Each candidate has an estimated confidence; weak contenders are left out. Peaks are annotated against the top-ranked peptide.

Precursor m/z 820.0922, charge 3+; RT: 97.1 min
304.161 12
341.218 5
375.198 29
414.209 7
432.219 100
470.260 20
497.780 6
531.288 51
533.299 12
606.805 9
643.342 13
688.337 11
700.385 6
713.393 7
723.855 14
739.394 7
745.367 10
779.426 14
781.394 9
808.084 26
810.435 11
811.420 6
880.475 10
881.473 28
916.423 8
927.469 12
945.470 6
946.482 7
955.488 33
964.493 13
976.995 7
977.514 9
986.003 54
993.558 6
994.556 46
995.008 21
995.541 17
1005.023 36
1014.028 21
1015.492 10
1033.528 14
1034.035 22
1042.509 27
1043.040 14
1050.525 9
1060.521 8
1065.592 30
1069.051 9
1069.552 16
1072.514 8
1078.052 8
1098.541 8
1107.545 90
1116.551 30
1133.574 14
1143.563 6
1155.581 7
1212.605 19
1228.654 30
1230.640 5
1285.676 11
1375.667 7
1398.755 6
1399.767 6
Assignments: y15^2+ 927.469 | b7 881.473 | b8 +L 994.556 | b8^2+ 497.780 | b10 +YA 1228.654 | y10-H2O 1212.605 | y10-H2O^2+ 606.805 | y12-H2O^2+ 723.855 | b18-NH3^2+ 1098.541 | b19-H2O^2+ 1133.574
Call: [Formyl]-YAKTLYLLYAQLEEEWGLAR
Certainty: 0.30
Lower-ranked matches: -

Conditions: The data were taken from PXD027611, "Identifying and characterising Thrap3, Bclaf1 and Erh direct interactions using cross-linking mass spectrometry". Derived from Mus musculus. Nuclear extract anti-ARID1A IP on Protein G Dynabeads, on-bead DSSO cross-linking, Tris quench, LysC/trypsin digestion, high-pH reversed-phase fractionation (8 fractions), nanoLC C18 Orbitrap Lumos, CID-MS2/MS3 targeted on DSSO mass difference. Sample details: strain: mouse embryonic stem cells; material: nuclear extract; treatment: DSSO cross-linking; extract: anti-ARID1A immunoprecipitation, high-pH reversed-phase fractionated. Digestion: trypsin. Mass spectrometer: Orbitrap Fusion Lumos. Fragmentation method: CID.